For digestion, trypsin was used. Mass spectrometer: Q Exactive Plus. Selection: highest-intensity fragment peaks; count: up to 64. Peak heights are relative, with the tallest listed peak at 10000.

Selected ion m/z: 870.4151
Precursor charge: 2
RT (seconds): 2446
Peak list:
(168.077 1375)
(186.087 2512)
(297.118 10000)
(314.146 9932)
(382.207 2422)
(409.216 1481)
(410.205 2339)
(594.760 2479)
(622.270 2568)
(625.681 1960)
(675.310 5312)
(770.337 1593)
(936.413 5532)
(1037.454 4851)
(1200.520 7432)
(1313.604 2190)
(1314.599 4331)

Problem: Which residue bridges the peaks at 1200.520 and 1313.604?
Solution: The separation is 113.084, consistent with leucine or isoleucine (L/I) at residue mass 113.084.

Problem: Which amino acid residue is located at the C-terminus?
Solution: K (lysine).

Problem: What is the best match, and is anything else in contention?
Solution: QGQIIYTWQGDDSTK (prob. 99%)

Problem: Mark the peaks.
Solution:
297.118  b3-NH3
314.146  b3
1200.520  y10
936.413  y8
1037.454  y9
622.270  y6
186.087  b2
410.205  b4-NH3
1313.604  y11
409.216  b4-H2O
168.077  b2-H2O

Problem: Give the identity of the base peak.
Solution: It is b3-NH3 at m/z 297.118: the first 3 residues (QGQ), charge 1+ after loss of ammonia.

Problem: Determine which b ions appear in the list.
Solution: b2 and b3.